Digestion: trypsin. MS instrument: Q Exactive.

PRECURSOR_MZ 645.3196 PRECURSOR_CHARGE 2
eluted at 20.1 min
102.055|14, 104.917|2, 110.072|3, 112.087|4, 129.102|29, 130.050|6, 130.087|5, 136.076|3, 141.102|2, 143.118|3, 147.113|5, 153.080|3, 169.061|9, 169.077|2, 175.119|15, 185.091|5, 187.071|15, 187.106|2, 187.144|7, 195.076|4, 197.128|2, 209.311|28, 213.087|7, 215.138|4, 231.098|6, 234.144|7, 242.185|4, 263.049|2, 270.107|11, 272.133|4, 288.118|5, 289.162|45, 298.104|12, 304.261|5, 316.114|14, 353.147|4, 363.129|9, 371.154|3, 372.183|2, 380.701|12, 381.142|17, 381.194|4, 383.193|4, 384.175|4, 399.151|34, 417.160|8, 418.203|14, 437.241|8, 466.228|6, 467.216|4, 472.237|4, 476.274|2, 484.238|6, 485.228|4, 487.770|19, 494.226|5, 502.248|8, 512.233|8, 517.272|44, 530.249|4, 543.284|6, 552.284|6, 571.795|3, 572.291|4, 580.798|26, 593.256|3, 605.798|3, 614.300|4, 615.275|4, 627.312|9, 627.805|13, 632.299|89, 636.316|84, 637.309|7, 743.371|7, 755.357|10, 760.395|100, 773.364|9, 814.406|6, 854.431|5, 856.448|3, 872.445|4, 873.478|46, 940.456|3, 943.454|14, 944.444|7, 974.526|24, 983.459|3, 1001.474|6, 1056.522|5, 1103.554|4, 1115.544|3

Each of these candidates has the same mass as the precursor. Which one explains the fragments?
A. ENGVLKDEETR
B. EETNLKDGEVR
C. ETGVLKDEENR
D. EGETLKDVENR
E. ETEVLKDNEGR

Option D, EGETLKDVENR.

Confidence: 99%
Explained peaks: y1 = 175.119; y2 = 289.162; y3 = 418.203; y4 = 517.272; y5 = 632.299; y6 = 760.395; y6++ = 380.701; y7 = 873.478; y7++ = 437.241; y8 = 974.526; y8++ = 487.770; y9++ = 552.284; y10++ = 580.798; b2 = 187.071; b3 = 316.114; b4 = 417.160; b5 = 530.249; b7 = 773.364; b8 = 872.445; b9 = 1001.474; y2-NH3 = 272.133; y5-NH3 = 615.275; y6-NH3 = 743.371; y6-NH3++ = 372.183; y7-NH3 = 856.448; y9-H2O++ = 543.284; y10-H2O++ = 571.795; y10-NH3++ = 572.291; b2-H2O = 169.061; b3-H2O = 298.104; b4-H2O = 399.151; b5-H2O = 512.233; b7-H2O = 755.357; b8-H2O = 854.431; b9-H2O = 983.459; a1 = 102.055; a3 = 288.118; a5 = 502.248; prec-H2O++ = 636.316; internal-TL-CO = 187.144; internal-TL-H2O = 197.128; internal-ET-H2O = 213.087; internal-TL = 215.138; internal-ET = 231.098; internal-LK = 242.185; internal-KDVE = 472.237; imm. R-NH3 = 112.087